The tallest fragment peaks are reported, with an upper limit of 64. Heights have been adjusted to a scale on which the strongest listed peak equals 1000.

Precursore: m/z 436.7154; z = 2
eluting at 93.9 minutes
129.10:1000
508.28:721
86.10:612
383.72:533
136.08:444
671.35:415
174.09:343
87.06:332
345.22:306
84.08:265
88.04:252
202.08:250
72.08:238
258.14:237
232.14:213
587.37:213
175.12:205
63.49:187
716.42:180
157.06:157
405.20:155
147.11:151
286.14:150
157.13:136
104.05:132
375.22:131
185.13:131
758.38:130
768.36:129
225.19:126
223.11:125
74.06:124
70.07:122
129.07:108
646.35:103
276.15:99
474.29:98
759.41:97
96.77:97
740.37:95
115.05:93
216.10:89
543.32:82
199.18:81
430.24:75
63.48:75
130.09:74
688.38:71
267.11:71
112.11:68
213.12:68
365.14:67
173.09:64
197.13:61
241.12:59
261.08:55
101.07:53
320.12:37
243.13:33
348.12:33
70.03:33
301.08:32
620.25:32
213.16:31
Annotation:
* 508.28 = y4
* 86.10 = imm. L/I
* 136.08 = imm. Y
* 671.35 = y5
* 174.09 = a2
* 87.06 = a1
* 345.22 = y3
* 202.08 = b2
* 232.14 = y2
* 175.12 = y1
* 758.38 = y6
* 740.37 = y6-H2O
* 365.14 = b3
* 348.12 = b3-NH3
Candidate peptides:
1. NSYYLGR 99%
PTMs: none
Chemical formula: C39H57N11O12
Mass error: -2.9 ppm
Explained intensity: 38%
Cleavages seen: 6 of 6
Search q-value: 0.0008
Peptide ends: one end was not made by the enzyme

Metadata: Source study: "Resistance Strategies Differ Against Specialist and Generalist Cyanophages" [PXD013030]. Sample conditions: organism: Synechococcus; treatment: cyanophage infection. Proteins were proteolysed with trypsin. Spectra were recorded on Q Exactive using HCD fragmentation.